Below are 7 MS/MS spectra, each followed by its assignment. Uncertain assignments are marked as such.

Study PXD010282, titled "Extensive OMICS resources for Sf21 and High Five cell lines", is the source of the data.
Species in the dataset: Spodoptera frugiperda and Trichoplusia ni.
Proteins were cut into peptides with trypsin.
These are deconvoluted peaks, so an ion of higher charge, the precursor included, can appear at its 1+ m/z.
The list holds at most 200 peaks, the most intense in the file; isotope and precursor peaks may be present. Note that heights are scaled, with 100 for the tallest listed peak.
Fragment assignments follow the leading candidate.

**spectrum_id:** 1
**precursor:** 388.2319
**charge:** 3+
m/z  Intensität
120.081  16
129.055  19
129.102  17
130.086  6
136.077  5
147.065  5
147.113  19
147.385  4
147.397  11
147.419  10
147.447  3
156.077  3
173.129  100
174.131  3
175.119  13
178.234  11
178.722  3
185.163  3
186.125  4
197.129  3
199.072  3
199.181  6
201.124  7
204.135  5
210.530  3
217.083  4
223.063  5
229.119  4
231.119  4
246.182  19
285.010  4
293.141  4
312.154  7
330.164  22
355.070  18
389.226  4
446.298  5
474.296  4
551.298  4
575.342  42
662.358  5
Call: unassigned

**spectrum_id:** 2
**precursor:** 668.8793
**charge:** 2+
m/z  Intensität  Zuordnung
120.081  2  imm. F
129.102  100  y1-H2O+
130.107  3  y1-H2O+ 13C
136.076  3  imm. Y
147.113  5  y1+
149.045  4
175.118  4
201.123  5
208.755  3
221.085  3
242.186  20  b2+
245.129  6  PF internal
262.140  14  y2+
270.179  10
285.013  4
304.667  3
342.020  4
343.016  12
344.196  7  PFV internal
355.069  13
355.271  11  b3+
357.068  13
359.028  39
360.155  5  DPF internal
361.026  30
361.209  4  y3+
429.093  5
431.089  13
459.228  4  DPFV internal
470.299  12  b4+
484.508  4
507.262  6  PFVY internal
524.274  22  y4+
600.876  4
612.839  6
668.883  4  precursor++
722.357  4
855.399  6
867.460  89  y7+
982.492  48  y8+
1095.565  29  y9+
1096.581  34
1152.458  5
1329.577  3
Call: LKIDPFVYVDK (confident)
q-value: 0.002; Order not shown by the fragments: L1-K2, P5-V7

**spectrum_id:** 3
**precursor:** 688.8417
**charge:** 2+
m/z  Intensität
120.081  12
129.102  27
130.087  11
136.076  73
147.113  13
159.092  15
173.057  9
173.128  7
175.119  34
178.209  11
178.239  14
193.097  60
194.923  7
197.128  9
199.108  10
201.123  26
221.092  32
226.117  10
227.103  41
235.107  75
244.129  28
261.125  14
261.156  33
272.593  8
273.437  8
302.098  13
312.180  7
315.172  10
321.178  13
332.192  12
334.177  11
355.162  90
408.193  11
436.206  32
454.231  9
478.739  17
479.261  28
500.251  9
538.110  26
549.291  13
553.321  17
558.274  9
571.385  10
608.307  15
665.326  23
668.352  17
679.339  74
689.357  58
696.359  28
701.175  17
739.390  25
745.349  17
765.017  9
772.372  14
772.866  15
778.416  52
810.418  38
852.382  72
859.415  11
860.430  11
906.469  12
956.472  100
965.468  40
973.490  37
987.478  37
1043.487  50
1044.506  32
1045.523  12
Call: unidentified

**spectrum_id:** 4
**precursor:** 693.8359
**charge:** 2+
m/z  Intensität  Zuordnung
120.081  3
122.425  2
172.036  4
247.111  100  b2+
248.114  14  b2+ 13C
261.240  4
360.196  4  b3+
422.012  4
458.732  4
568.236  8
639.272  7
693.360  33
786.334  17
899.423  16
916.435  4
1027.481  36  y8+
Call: VM(ox)LENC(cam)PRSHK (unlikely)

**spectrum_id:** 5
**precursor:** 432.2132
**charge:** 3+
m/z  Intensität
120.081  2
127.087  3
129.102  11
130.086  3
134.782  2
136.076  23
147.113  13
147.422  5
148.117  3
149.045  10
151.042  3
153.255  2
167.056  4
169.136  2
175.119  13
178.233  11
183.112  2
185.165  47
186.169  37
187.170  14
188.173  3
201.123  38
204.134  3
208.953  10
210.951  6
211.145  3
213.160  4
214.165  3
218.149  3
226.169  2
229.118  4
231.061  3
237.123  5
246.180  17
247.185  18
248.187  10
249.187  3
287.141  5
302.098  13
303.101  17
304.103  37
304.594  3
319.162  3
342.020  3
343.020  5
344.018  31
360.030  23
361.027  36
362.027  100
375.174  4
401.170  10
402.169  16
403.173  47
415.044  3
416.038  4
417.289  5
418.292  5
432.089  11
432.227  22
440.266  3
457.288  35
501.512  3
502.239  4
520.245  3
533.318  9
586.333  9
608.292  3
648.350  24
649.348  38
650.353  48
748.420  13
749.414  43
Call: no reliable match

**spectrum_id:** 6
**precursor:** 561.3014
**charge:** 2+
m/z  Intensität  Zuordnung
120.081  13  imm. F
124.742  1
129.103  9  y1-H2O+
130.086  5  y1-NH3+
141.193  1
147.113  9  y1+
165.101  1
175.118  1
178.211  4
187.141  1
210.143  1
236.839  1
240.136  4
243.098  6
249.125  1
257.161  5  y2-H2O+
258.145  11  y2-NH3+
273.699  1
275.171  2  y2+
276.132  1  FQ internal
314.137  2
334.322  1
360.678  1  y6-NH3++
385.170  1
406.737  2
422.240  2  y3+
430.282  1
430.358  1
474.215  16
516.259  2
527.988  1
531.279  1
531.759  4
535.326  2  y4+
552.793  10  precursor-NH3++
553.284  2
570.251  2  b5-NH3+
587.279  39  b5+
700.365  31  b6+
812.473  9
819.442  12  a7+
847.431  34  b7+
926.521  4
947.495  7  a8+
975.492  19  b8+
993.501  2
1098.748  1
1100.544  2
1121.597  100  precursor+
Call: RDISDIFQK (probable)
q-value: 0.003; Order not shown by the fragments: R1-D5

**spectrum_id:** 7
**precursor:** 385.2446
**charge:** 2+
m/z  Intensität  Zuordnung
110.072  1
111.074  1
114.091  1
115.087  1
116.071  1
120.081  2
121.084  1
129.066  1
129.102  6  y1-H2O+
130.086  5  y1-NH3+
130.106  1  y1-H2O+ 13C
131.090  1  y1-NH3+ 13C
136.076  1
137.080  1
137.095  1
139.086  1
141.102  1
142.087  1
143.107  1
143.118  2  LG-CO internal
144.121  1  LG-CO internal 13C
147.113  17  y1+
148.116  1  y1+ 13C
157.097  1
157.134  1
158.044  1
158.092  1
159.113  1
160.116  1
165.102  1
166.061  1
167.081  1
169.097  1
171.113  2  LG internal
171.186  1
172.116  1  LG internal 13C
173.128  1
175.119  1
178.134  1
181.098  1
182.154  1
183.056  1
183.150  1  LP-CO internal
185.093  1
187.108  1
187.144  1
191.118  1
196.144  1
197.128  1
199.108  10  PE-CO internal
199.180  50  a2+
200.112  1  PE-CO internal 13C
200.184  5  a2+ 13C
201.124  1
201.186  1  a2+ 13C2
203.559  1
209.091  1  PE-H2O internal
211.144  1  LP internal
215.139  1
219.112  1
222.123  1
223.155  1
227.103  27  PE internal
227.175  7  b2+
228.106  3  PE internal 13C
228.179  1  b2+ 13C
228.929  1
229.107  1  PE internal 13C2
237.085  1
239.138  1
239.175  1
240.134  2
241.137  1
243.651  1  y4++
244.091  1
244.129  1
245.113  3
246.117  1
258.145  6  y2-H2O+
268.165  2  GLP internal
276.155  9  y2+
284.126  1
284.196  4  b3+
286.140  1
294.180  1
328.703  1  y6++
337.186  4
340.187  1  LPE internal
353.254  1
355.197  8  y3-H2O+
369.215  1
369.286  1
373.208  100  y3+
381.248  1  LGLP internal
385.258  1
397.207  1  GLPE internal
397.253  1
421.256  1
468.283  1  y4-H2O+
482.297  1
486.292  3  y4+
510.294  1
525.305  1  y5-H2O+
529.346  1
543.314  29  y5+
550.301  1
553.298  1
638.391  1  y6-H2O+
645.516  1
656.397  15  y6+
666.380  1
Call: LLGLPEK (likely) or ILGLPEK (unlikely) or IIGLPEK (unlikely)